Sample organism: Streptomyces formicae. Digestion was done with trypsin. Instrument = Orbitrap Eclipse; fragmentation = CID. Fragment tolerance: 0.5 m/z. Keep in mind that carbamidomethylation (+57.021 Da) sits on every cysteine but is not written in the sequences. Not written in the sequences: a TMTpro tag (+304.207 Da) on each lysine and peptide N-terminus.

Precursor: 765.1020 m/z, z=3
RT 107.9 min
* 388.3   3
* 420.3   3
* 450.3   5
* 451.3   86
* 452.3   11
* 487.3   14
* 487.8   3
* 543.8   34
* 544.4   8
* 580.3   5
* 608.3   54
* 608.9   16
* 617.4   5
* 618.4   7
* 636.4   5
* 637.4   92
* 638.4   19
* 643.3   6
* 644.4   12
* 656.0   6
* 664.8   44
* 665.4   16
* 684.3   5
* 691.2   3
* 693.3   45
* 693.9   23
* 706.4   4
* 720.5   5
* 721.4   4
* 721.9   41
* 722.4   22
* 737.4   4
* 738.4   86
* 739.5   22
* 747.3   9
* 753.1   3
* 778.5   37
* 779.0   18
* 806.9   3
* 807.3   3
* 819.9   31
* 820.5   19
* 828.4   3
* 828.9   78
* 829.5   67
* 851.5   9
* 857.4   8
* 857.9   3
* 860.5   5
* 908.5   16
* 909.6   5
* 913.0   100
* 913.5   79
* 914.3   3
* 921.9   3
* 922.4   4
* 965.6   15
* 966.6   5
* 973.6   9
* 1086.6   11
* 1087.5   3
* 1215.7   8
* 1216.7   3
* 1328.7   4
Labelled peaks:
ion	m/z
b14-H2O^2+	913.0
y2	637.4
y3	738.4
y1	451.3
b13^2+	828.9
b8^2+	608.3
b10^2+	693.3
b9^2+	664.8
b11^2+	721.9
b12^2+	778.5
b7^2+	543.8
b13-H2O^2+	819.9
y3 iso1	739.5
y2 iso1	638.4
y5	908.5
y6	965.6
b6^2+	487.3
b7	1086.6
y1 iso1	452.3
b6	973.6
y4	851.5
b8	1215.7
b9-H2O^2+	656.0
y5 iso1	909.6
y6 iso1	966.6
b5	860.5
y3-H2O	720.5
b10-H2O^2+	684.3
b9	1328.7
b8 iso1	1216.7
b1	420.3
b7 iso1	1087.5
Likeliest peptide: DPVDELIELGGITWK [confident]
Modifications: only the fixed ones
Chemical formula: C93[13C]14H171N19[15N]4O31
Calculated monoisotopic mass: 2292.2862 Da
Error: -0.9 ppm
Protein: GTPase Der (der, A0A291Q5A9)
Order taken from the database: P2-E5